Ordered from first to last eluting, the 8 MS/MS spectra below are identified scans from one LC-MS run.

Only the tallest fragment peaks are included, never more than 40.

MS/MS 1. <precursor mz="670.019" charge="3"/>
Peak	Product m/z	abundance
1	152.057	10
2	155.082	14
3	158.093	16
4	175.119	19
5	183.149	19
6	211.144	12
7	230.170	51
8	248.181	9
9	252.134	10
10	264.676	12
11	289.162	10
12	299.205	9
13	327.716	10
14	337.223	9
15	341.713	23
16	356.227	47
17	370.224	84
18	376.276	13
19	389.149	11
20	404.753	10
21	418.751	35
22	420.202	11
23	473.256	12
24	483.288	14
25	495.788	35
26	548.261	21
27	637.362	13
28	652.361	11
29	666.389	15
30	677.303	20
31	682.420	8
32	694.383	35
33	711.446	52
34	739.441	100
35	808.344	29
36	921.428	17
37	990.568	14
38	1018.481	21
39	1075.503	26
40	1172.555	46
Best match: (tmt)-R(me2)GGPGGPPGPLMEQMGGR [highly likely]
Monoisotopic mass: 2007.0345 Da; Neutral mass: 2007.035 Da
Interpreted peaks: 175.119 [y_1] | 289.162 [y_3] | 420.202 [y_4] | 548.261 [y_5] | 677.303 [y_6] | 808.344 [y_7] | 921.428 [y_8] | 1018.481 [y_9] | 1075.503 [y_10] | 1172.555 [y_11] | 264.676 [b_3(2+)] | 682.420 [b_5] | 341.713 [b_5(2+)] | 739.441 [b_6] | 370.224 [b_6(2+)] | 418.751 [b_7(2+)] | 990.568 [b_9] | 495.788 [b_9(2+)] | 158.093 [y_1-NH3] | 711.446 [a_6] | 155.082 [internal GP] | 183.149 [internal PL-CO] | 211.144 [internal PL] | 252.134 [internal GPP] | 389.149 [internal MEQ] | 230.170 [tag ion]

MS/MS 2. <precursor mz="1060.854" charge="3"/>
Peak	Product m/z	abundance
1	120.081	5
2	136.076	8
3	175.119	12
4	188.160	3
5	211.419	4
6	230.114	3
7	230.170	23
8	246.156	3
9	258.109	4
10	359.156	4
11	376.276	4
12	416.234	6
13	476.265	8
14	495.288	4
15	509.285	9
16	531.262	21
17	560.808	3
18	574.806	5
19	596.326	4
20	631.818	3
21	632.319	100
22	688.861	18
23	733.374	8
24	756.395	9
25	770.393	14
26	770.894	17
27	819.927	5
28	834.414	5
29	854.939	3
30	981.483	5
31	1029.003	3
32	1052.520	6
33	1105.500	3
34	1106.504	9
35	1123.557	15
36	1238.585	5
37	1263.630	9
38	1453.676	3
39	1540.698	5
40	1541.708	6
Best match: (tmt)-GEDK(tmt)EMDIYVSSQDAAFTQEMVAR at M+2 [almost certain]
Monoisotopic mass: 3177.5364 Da; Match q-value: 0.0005; Neutral mass: 3179.540 Da (M+2 peak)
Interpreted peaks: 175.119 [y_1] | 246.156 [y_2] | 476.265 [y_4] | 733.374 [y_6] | 834.414 [y_7] | 981.483 [y_8] | 1052.520 [y_9] | 1123.557 [y_10] | 1238.585 [y_11] | 1453.676 [y_13] | 1540.698 [y_14] | 416.234 [b_2] | 531.262 [b_3] | 509.285 [b_5(2+)] | 574.806 [b_6(2+)] | 1263.630 [b_7] | 632.319 [b_7(2+)] | 688.861 [b_8(2+)] | 770.393 [b_9(2+)] | 819.927 [b_10(2+)] | 230.114 [internal TQ] | 258.109 [internal QE] | 359.156 [internal TQE] | 120.081 [immonium F] | 136.076 [immonium Y] | 230.170 [tag ion] | 770.894 [b_9(2+) M+1] | 1541.708 [y_14 M+1]

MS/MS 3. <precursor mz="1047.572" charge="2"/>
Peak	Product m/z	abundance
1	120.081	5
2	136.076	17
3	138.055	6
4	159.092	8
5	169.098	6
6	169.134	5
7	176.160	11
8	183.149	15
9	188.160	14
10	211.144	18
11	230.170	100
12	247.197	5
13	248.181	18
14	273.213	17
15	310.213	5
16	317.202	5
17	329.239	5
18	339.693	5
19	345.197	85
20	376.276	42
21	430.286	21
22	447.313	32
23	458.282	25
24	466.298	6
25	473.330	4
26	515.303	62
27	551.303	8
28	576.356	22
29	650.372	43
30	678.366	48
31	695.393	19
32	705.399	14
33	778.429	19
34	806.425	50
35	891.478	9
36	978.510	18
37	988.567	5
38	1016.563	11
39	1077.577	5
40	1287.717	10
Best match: (tmt)-DLGYQPLVSWEEAK(tmt) at M+1 [almost certain]
Monoisotopic mass: 2092.1247 Da; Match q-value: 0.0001; Neutral mass: 2093.129 Da (M+1 peak)
Interpreted peaks: 376.276 [y_1] | 447.313 [y_2] | 576.356 [y_3] | 705.399 [y_4] | 891.478 [y_5] | 978.510 [y_6] | 1077.577 [y_7] | 1287.717 [y_9] | 345.197 [b_1] | 458.282 [b_2] | 515.303 [b_3] | 678.366 [b_4] | 806.425 [b_5] | 1016.563 [b_7] | 317.202 [a_1] | 430.286 [a_2] | 650.372 [a_4] | 778.429 [a_5] | 988.567 [a_7] | 183.149 [internal PL-CO] | 211.144 [internal PL] | 310.213 [internal PLV] | 136.076 [immonium Y] | 159.092 [immonium W] | 230.170 [tag ion]

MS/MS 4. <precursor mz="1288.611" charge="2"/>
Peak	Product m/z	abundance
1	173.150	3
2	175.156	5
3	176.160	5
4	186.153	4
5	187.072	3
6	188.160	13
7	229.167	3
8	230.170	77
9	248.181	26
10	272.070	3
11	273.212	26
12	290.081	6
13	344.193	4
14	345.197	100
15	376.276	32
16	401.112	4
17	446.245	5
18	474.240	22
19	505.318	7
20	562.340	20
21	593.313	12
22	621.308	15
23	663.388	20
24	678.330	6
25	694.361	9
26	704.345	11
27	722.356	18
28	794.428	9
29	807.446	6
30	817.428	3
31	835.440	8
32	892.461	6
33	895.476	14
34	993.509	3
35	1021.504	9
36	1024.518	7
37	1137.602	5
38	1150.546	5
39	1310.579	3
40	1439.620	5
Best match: (tmt)-N(deam)EFTLGEEC(cam)ELETMTGEK(tmt) [almost certain]
Monoisotopic mass: 2575.2075 Da; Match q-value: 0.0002; Neutral mass: 2575.207 Da
Interpreted peaks: 376.276 [y_1] | 505.318 [y_2] | 562.340 [y_3] | 663.388 [y_4] | 794.428 [y_5] | 895.476 [y_6] | 1024.518 [y_7] | 1137.602 [y_8] | 345.197 [b_1] | 474.240 [b_2] | 621.308 [b_3] | 722.356 [b_4] | 835.440 [b_5] | 892.461 [b_6] | 1021.504 [b_7] | 1150.546 [b_8] | 1310.579 [b_9] | 1439.620 [b_10] | 704.345 [b_4-H2O] | 817.428 [b_5-H2O] | 446.245 [a_2] | 593.313 [a_3] | 694.361 [a_4] | 807.446 [a_5] | 993.509 [a_7] | 187.072 [internal GE] | 272.070 [internal EC(cam)-H2O] | 290.081 [internal EC(cam)] | 230.170 [tag ion]

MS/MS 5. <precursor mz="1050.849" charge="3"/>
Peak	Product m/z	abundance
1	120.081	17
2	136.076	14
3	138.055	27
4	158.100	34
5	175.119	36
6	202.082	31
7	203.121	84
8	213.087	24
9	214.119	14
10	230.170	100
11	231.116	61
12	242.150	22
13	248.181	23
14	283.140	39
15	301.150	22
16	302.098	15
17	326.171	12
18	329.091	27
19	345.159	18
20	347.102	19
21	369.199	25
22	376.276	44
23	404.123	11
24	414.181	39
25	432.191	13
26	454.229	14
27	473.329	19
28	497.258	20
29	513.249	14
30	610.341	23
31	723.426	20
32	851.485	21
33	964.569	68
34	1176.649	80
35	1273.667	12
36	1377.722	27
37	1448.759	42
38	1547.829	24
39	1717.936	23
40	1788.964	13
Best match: MVNSVEGC(cam)ADDALAGLVASNPDLQLLQGHR [almost certain]
Monoisotopic mass: 3149.5234 Da; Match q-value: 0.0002; Neutral mass: 3149.525 Da
Interpreted peaks: 175.119 [y_1] | 369.199 [y_3] | 497.258 [y_4] | 610.341 [y_5] | 723.426 [y_6] | 851.485 [y_7] | 964.569 [y_8] | 1176.649 [y_10] | 1377.722 [y_12] | 1448.759 [y_13] | 1547.829 [y_14] | 1717.936 [y_16] | 1788.964 [y_17] | 231.116 [b_2] | 345.159 [b_3] | 432.191 [b_4] | 1273.667 [y_11-NH3] | 414.181 [b_4-H2O] | 513.249 [b_5-H2O] | 203.121 [a_2] | 202.082 [internal NS] | 213.087 [internal PD] | 214.119 [internal VN] | 242.150 [internal LQ] | 283.140 [internal VNS-H2O] | 301.150 [internal VNS] | 302.098 [internal ADD] | 326.171 [internal PDL] | 329.091 [internal EGC(cam)-H2O] | 347.102 [internal EGC(cam)] | 404.123 [internal GC(cam)AD] | 454.229 [internal PDLQ]

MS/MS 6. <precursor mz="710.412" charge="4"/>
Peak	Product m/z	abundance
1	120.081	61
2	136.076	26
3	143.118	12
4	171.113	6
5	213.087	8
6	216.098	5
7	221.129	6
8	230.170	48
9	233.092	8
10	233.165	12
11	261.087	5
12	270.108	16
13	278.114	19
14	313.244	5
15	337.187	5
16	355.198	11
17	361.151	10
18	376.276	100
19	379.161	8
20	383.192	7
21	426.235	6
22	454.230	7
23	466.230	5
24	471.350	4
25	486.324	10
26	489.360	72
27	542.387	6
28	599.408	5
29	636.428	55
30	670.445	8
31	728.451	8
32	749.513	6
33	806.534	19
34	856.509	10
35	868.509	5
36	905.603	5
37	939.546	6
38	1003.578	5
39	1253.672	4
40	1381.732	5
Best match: YNTFGEALK(tmt)QPDGIAVVGIFLK(tmt) [highly likely]
Monoisotopic mass: 2837.6097 Da; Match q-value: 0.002; Neutral mass: 2837.619 Da
Interpreted peaks: 376.276 [y_1] | 489.360 [y_2] | 636.428 [y_3] | 749.513 [y_4] | 806.534 [y_5] | 905.603 [y_6] | 278.114 [b_2] | 379.161 [b_3] | 1253.672 [b_9] | 1381.732 [b_10] | 471.350 [y_2-H2O] | 261.087 [b_2-NH3] | 361.151 [b_3-H2O] | 143.118 [internal GI-CO] | 171.113 [internal GI] | 213.087 [internal PD] | 216.098 [internal NT] | 270.108 [internal PDG] | 383.192 [internal PDGI] | 454.230 [internal PDGIA] | 486.324 [internal K(tmt)Q] | 542.387 [internal ALK(tmt)] | 599.408 [internal LK(tmt)Q] | 670.445 [internal ALK(tmt)Q] | 120.081 [immonium F] | 136.076 [immonium Y] | 230.170 [tag ion]

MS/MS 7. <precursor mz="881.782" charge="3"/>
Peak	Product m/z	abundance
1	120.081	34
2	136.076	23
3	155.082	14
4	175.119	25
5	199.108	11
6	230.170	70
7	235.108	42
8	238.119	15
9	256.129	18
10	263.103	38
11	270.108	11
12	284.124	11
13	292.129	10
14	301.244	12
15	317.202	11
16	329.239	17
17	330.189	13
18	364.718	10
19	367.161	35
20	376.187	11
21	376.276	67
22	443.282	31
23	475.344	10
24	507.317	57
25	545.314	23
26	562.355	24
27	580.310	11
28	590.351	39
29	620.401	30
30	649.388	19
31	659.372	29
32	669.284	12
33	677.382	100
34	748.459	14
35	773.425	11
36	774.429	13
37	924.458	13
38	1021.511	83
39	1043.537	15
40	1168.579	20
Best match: DFLLGAYQTEFPEGPTEQLMK(tmt) [highly likely]
Monoisotopic mass: 2642.3141 Da; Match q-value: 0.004; Neutral mass: 2642.324 Da
Interpreted peaks: 376.276 [y_1] | 507.317 [y_2] | 620.401 [y_3] | 748.459 [y_4] | 263.103 [b_2] | 376.187 [b_3] | 235.108 [a_2] | 238.119 [internal GPT-H2O] | 256.129 [internal GPT] | 284.124 [internal PEG] | 292.129 [internal GAY] | 120.081 [immonium F] | 136.076 [immonium Y] | 230.170 [tag ion]

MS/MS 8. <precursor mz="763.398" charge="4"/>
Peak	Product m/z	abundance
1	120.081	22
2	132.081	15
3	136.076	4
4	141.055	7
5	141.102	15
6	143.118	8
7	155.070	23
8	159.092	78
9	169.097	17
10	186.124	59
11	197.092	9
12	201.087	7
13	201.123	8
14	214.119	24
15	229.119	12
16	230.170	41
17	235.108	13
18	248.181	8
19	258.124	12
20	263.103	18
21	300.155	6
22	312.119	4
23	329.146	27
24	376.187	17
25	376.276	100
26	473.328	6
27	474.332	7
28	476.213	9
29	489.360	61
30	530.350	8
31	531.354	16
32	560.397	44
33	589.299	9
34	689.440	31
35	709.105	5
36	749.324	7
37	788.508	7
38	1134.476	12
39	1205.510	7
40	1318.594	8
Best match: NVDFLIAEYFEHVEEAVWAVEALK(tmt) [highly likely]
Monoisotopic mass: 3049.5640 Da; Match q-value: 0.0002; Neutral mass: 3049.563 Da
Interpreted peaks: 376.276 [y_1] | 489.360 [y_2] | 560.397 [y_3] | 689.440 [y_4] | 788.508 [y_5] | 214.119 [b_2] | 329.146 [b_3] | 476.213 [b_4] | 589.299 [b_5] | 197.092 [b_2-NH3] | 312.119 [b_3-NH3] | 186.124 [a_2] | 201.087 [internal AE] | 201.123 [internal VE-CO] | 229.119 [internal VE] | 235.108 [internal DF-CO] | 258.124 [internal WA] | 263.103 [internal DF] | 300.155 [internal EAV] | 376.187 [internal DFL] | 120.081 [immonium F] | 136.076 [immonium Y] | 159.092 [immonium W] | 230.170 [tag ion]

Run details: Species of origin: Mus musculus. Sample conditions: material: liver. The peptides result from digestion with trypsin. Note that the instrument was Q Exactive HF.